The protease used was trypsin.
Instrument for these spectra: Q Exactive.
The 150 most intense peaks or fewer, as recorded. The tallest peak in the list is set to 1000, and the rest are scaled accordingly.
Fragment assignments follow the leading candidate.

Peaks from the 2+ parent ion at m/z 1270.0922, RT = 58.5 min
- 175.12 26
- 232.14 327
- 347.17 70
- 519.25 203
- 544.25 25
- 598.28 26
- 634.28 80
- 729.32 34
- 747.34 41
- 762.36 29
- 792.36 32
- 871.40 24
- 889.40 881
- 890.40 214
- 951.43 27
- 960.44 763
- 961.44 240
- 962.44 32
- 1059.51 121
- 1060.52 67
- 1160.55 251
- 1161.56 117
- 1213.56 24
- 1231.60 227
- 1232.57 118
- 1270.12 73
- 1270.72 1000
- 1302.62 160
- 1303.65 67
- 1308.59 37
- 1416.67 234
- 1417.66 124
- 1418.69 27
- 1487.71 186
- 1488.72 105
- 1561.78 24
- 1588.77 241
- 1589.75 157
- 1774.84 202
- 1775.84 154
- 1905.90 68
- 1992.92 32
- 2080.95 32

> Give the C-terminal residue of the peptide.
Arginine (R).

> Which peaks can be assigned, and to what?
175.12 is y1 +R; 232.14 is y2 +G; 347.17 is y3 +D; 519.25 is y5 +TA; 634.28 is y6 +D; 792.36 is y8 +SA; 889.40 is y9 +P; 960.44 is y10 +A; 1059.51 is y11 +V; 1160.55 is y12 +T; 1231.60 is y13 +A; 1302.62 is y14 +A; 1416.67 is y15 +N; 1487.71 is y16 +A; 1588.77 is y17 +T; 1774.84 is y18 +W; 1992.92 is y20 +SM; 1213.56 is y25(2+); 951.43 is b9; 1308.59 is b13; 1905.90 is b20; 871.40 is y9-H2O; 747.34 is b8-H2O; 890.40 is y9+i; 961.44 is y10+i; 962.44 is y10+2i; 1060.52 is y11+i; 1161.56 is y12+i; 1417.66 is y15+i; 1775.84 is y18+i

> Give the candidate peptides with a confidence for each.
LTSSASSMWTANAATVAPSADTADGR
Match probability: 99%
Other possibilities: -

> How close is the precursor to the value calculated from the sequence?
theoretical_mz=1270.0901; error=+1.7 ppm.

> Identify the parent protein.
N-succinylarginine dihydrolase (astB, Q1DDF6), residues 97 to 122.

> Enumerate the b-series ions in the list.
b9, b13 and b20.

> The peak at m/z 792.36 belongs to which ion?
It is y8 at m/z 792.36: the last 8 residues (SADTADGR), charge 1+.